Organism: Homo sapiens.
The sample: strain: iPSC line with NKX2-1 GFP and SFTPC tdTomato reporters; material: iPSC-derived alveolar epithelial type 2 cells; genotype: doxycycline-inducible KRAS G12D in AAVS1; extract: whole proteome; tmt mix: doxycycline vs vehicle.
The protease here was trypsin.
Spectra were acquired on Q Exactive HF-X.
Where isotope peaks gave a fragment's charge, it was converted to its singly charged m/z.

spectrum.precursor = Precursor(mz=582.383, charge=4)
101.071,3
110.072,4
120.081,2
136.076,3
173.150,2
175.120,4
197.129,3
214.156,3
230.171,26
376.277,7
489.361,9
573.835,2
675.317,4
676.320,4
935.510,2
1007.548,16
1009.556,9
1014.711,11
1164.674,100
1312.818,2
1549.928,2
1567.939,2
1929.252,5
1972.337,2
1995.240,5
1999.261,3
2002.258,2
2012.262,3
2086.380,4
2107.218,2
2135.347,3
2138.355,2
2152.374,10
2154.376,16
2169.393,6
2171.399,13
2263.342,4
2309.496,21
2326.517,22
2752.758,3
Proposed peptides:
1) QLNNQK(+229.16)K(+229.16)PALK(+229.16)K(+229.16) (50%)
Peaks accounted for:
101.071: a(1)+
214.156: a(2)+
230.171: cleaved tag
376.277: y(1)+
1014.711: y(5)+
1312.818: b(7)+
2326.517: prec+